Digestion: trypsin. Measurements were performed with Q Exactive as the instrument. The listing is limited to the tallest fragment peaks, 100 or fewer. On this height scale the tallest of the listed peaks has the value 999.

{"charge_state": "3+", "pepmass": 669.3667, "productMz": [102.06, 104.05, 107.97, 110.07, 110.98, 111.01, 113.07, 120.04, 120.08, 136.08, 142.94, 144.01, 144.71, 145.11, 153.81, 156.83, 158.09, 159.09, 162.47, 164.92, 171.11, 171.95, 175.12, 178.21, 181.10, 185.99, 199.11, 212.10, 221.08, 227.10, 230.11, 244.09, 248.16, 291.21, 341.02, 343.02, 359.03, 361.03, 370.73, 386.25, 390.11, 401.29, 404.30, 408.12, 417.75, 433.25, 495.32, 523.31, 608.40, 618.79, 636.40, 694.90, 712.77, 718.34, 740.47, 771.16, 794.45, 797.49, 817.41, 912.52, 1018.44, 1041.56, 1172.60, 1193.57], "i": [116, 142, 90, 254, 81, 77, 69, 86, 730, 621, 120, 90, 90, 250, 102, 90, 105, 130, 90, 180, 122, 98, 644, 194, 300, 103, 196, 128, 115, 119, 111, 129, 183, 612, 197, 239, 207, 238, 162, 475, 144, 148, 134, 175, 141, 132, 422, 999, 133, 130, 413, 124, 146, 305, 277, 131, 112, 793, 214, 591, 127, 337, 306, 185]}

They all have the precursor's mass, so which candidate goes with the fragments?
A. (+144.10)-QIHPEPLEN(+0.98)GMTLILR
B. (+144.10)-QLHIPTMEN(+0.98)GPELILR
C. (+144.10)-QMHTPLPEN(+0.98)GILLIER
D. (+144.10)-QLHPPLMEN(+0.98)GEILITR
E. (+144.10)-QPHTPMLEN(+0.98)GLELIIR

B: (+144.10)-QLHIPTMEN(+0.98)GPELILR.

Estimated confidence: firm, 99%
Assignments:
- y1, 175.12
- y3, 401.29
- y6, 740.47
- y6++, 370.73
- y7, 797.49
- y8, 912.52
- y9, 1041.56
- y10, 1172.60
- b2, 386.25
- b3, 523.31
- b4, 636.40
- b6++, 417.75
- y1-NH3, 158.09
- a3, 495.32
- a4, 608.40
- int PT-CO, 171.11
- int PT-H2O, 181.10
- int PT, 199.11
- int PE, 227.10
- imm E, 102.06
- imm M, 104.05
- imm H, 110.07
- tag ion, 145.11